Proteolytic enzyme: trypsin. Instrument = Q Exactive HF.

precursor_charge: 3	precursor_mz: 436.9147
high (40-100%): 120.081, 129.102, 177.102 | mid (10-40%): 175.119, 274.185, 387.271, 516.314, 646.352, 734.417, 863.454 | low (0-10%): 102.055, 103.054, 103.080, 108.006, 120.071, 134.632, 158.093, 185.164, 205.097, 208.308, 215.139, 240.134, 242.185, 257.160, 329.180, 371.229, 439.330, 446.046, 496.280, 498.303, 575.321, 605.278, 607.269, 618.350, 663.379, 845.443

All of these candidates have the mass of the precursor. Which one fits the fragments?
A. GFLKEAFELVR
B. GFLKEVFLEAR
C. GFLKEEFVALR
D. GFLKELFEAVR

Selected: A, GFLKEAFELVR. Matches among the b and y ions: 11 for A, 6 for B, 6 for C and 7 for D.

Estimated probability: 99%
Assigned peaks:
  102.055 immonium E
  120.081 immonium F
  158.093 y1-NH3
  175.119 y1
  177.102 a2
  205.097 b2
  242.185 internal LK
  257.160 y2-NH3
  274.185 y2
  329.180 internal KEA
  371.229 internal LKE
  387.271 y3
  496.280 y8++
  498.303 y4-H2O
  516.314 y4
  575.321 b5
  646.352 b6
  663.379 y5
  734.417 y6
  845.443 y7-H2O
  863.454 y7